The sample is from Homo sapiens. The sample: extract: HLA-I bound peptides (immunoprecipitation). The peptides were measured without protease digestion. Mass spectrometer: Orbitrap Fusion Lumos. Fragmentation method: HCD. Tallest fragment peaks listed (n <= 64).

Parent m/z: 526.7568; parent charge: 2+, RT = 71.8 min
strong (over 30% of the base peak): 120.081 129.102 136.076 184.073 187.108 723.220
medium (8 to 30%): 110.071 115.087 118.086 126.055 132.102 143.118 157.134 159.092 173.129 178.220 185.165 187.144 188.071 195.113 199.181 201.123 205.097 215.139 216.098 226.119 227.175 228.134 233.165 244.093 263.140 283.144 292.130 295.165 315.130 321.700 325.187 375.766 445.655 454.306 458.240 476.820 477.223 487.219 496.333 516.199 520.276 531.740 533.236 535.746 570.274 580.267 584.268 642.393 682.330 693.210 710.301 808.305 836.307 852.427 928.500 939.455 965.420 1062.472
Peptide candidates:
- NEAFAPQYL - firm, 99%
Modified residues: none
Precursor error: +1.5 ppm
Matched intensity: 26%
Bond coverage: 5 of 8
Protein match: 3-ketoacyl-CoA thiolase, mitochondrial (ACAA2, P42765)
Location: 320-328
Protein's organism: Homo sapiens
Fragment ions: imm F = 120.081; y1 = 132.102; imm Y = 136.076; a2 = 216.098; b2 = 244.093; y2 = 295.165; b3 = 315.130; y4 = 520.276; b5 = 533.236